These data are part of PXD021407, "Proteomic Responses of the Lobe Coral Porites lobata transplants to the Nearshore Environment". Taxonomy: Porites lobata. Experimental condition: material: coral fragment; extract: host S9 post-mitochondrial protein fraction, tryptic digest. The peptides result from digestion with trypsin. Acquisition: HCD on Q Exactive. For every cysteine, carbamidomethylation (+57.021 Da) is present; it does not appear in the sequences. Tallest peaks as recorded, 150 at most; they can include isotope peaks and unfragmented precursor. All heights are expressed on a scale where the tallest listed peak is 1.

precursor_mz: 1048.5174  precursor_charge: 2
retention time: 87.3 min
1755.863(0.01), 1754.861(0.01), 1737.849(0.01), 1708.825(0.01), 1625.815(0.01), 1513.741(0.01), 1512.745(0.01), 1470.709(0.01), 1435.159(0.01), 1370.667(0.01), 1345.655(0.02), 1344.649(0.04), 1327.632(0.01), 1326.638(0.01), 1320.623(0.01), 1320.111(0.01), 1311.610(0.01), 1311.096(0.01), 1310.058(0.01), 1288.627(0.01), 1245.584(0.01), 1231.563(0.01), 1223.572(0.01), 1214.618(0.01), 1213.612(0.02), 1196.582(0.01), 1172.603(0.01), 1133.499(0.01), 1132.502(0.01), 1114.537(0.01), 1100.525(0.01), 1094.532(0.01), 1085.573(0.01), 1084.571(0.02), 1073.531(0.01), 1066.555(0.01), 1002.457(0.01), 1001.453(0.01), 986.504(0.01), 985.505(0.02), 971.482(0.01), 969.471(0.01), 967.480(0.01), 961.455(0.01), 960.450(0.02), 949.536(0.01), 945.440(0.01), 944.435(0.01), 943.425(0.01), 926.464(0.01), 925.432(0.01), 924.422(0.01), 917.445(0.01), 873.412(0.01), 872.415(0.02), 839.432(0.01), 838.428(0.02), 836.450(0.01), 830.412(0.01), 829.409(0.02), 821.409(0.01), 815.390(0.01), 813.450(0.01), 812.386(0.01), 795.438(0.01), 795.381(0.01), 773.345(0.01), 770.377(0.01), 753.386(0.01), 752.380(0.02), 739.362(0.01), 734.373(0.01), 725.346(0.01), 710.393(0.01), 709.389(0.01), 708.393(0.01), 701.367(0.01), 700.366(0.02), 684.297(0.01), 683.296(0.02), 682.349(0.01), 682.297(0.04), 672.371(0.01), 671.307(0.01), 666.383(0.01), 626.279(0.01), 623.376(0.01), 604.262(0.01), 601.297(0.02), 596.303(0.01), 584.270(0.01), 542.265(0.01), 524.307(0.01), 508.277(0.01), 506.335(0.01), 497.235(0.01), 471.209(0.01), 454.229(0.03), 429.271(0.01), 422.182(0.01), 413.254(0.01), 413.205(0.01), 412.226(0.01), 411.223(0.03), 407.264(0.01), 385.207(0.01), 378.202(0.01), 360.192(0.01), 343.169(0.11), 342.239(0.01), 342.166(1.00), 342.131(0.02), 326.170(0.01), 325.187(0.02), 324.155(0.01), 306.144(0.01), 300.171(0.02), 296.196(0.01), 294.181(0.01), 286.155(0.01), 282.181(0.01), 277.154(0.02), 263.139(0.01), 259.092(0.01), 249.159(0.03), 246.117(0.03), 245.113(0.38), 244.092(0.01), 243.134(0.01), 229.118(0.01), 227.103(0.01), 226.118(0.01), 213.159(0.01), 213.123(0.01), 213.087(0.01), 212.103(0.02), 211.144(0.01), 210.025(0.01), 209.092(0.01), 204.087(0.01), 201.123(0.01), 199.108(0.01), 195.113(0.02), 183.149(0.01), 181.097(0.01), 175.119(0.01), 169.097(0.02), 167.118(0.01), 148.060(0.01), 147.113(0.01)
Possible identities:
#1 LVGDPNLEFVEMPALEPPE | very strong
Chemical formula: C95H146N20O31S | Calculated mass: 2095.0184 Da | Error: +0.9 ppm | Explained intensity: 74% | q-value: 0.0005 | Protein match: GTP-binding nuclear protein (PLOB_00011295, A0ABN8NFA2) | Protein positions: 177-195 | Measured neutral mass: 2095.020 Da | Peptide ends: one end was not made by the enzyme
Ion assignments: 342.17: y(3), 245.11: y(2), 343.17: y(3) 13C, 1344.65: b(12), 454.23: int(PNLE), 246.12: y(2) 13C, 411.22: int(PALE), 752.38: y(7), 1213.61: b(11), 838.43: b(8), 1345.66: b(12) 13C, 601.30: int(PNLEF), 1084.57: b(10), 195.11: int(PP), 985.51: b(9), 212.10: int(PN), 700.37: int(PNLEFV), 325.19: int(PNL), 169.10: int(PA), 709.39: b(7), 1214.62: b(11) 13C, 282.18: int(PAL), 471.21: y(4), 243.13: int(LE), 227.10: y(2)-18, 1085.57: b(10) 13C, 596.30: b(6), 1754.86: b(16), 986.50: b(9) 13C, 753.39: y(7) 13C, 324.16: y(3)-18, 508.28: int(PALEP), 213.09: int(DP), 1755.86: b(16) 13C, 1327.63: b(12)-17, 839.43: b(8) 13C, 701.37: int(PNLEFV) 13C, 1326.64: b(12)-18, 229.12: int(VE), 148.06: y(1), 385.21: b(4), 1196.58: b(11)-17, 412.23: int(PALE) 13C, 967.48: b(9)-18, 201.12: int(VE-28), 213.16: b(2), 1737.85: b(16)-17, 734.37: y(7)-18, 1513.74: b(14) 13C, 167.12: int(PP-28), 1066.56: b(10)-18, 1625.82: b(15), 1512.75: b(14), 821.41: b(8)-17, 710.39: b(7) 13C